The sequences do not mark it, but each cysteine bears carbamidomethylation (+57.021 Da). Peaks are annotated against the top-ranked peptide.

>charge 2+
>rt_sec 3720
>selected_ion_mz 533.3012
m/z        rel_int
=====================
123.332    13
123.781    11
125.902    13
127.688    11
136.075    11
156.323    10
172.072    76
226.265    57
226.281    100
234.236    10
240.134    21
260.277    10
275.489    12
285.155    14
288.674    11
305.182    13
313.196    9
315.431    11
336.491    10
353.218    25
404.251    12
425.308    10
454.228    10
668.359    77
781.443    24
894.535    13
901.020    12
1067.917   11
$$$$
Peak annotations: immonium Y at 136.075, b2 at 172.072, b3 at 285.155, y3 at 305.182, y4 at 404.251, y6 at 668.359, y7 at 781.443, y8 at 894.535
Likeliest peptide: GNLLYTVASK (prob. 0.99)
Mods: none
Formula: C48H80N12O15
Theoretical neutral mass: 1064.5866 Da
Mass error: +1.2 ppm
Cleavages seen: 5 of 9
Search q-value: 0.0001
From protein: glutamine--tRNA ligase (CHLRE_14g614900v5, A0A2K3CXL9)
Species: Chlamydomonas reinhardtii
Order taken from the database: G1-N2, Y5-T6, A8-K10

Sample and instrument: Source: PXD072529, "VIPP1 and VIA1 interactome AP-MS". Species listed for the study: Synechocystis sp. PCC 6803 and Chlamydomonas reinhardtii. Recorded for this sample: extract: co-immunoprecipitation eluate, in-gel trypsin digest. Digestion protease: trypsin. Fragmentation: HCD.